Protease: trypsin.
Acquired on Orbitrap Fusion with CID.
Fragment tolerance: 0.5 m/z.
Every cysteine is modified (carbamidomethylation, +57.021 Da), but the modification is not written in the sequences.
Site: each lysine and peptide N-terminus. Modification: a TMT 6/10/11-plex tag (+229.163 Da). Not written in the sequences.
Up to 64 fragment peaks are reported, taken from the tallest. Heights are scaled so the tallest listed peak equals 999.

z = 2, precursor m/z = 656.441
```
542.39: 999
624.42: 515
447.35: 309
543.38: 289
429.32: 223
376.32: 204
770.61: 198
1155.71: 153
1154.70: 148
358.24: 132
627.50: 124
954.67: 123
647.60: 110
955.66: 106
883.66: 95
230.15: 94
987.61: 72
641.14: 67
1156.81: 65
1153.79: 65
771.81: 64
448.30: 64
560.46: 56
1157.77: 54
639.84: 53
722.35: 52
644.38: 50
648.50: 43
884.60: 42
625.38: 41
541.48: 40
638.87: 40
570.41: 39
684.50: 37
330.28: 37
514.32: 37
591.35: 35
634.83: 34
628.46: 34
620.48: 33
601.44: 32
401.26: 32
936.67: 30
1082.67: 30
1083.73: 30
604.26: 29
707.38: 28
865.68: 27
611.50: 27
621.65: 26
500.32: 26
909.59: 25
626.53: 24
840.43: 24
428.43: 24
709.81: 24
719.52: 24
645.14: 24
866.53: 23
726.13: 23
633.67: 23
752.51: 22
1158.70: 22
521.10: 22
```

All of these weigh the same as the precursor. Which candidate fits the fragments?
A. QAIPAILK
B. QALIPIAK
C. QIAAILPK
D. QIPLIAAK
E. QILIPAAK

B.

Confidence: 99%
Fragment matches: a(1) = 330.28 | b(1) = 358.24 | y(1) = 376.32 | a(2) = 401.26 | b(2) = 429.32 | y(2) = 447.35 | y(2)+i = 448.30 | a(3) = 514.32 | b(3) = 542.39 | y(3) = 560.46 | a(4) = 627.50 | precursor-18(2+) = 647.60 | b(5) = 752.51 | y(5) = 770.61 | y(5)+i = 771.81 | y(6) = 883.66 | y(6)+i = 884.60 | b(7) = 936.67 | y(7) = 954.67